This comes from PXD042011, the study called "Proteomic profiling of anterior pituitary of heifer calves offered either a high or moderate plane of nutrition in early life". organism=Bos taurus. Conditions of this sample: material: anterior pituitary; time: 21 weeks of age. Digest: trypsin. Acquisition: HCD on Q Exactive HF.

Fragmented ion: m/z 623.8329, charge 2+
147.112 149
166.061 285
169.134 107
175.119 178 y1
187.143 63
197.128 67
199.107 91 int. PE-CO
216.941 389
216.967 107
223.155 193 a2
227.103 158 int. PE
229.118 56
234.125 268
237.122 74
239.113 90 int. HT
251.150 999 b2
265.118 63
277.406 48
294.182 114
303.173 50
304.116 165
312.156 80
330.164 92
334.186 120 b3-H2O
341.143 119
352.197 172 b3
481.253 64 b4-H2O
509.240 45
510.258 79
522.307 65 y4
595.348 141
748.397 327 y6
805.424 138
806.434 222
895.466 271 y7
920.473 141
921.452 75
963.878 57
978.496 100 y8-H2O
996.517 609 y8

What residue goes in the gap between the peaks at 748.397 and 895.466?
The gap amounts to 147.069; the matching residue is phenylalanine (F) at residue mass 147.068.

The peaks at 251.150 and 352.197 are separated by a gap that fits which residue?
The residue matching the gap of 101.047 is threonine (T), residue mass 101.048.

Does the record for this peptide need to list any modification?
The answer is no.

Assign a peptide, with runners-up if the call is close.
1) LHTFPELAYR (prob. 99%)

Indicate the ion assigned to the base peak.
m/z 251.150 = b2; the first 2 residues (LH), charge 1+.

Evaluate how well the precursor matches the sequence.
Calculation gives m/z 623.8326, hence an error of +0.5 ppm.

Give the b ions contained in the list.
b2 and b3.

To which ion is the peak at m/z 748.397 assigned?
The ion observed at m/z 748.397 is y6. It represents the last 6 residues (PELAYR), charge 1+.